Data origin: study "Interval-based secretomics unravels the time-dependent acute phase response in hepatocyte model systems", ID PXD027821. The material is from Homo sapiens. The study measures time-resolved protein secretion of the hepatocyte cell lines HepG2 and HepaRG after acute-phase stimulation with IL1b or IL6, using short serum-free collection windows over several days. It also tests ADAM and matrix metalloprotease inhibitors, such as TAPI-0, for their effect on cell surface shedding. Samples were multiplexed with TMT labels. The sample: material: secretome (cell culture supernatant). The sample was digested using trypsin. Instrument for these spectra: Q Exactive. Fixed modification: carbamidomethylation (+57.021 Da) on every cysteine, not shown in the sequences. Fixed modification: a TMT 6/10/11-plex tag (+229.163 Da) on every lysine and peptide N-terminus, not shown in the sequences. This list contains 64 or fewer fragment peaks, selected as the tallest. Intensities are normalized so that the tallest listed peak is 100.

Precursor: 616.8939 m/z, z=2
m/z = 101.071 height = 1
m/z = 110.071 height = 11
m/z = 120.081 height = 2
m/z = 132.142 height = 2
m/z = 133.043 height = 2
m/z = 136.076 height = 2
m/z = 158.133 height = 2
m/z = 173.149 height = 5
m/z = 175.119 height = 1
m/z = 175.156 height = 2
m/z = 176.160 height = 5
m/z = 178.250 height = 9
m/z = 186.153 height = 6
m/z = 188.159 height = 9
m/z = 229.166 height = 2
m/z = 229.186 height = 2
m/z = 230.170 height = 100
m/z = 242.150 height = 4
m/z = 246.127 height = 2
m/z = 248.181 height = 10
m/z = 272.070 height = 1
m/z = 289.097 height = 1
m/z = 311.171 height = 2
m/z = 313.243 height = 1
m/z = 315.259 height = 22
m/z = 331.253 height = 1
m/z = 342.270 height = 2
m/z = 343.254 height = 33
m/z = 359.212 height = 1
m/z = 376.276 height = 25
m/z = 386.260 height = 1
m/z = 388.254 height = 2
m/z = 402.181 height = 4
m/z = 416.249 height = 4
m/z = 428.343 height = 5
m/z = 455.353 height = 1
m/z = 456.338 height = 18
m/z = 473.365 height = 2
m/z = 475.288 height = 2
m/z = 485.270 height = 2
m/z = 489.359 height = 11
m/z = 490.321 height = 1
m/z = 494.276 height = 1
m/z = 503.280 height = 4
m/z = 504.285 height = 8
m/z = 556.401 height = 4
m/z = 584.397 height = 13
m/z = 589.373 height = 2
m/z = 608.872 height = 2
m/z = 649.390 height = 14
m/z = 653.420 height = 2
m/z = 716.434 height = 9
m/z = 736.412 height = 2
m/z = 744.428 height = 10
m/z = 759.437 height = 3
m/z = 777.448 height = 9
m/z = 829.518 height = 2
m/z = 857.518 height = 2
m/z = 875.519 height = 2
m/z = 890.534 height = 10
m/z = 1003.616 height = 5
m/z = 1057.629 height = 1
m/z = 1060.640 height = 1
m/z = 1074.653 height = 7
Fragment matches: y1 +K at 376.276, y2 +I at 489.359, y5 +CGA at 777.448, y6 +L at 890.534, b1 +L at 343.254, b2 +L at 456.338, b5 +CGA at 744.428, b6 +I at 857.518, a1 at 315.259, a2 at 428.343, a5 at 716.434, a6 at 829.518, internal GAI at 242.150, internal CGA at 289.097, internal LCGA at 402.181, immonium C(cam) at 133.043, cleaved tag at 230.170
Peptide matches:
1) LLCGAIK, 70%